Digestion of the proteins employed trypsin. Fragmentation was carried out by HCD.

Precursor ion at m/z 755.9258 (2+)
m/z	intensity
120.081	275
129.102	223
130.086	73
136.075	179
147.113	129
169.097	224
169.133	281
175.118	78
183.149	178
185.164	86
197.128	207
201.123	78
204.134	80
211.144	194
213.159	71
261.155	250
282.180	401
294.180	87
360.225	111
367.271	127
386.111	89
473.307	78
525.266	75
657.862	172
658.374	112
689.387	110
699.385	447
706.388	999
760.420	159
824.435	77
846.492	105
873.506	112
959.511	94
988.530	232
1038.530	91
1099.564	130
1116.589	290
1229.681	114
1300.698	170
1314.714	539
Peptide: IPAIQDLASELVGGK
Assignment confidence: 99%
Not ruled out: none close
Modified residues: none | Formula: C67H115N17O22 | Calculated mass: 1509.8403 Da | Error: -2.1 ppm | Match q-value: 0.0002 | Observed mass: 1509.837 Da | Order taken from the database: S9-E10
Ion assignments: 147.113 -> y1 | 204.134 -> y2 | 261.155 -> y3 | 360.225 -> y4 | 473.307 -> y5 | 689.387 -> y7 | 760.420 -> y8 | 873.506 -> y9 | 988.530 -> y10 | 1116.589 -> y11 | 1229.681 -> y12 | 1300.698 -> y13 | 699.385 -> y14++ | 211.144 -> b2 | 282.180 -> b3 | 129.102 -> y1-H2O | 130.086 -> y1-NH3 | 1099.564 -> y11-NH3 | 183.149 -> a2 | 169.097 -> internal PA | 185.164 -> internal LV-CO | 213.159 -> internal LV | 525.266 -> internal PAIQD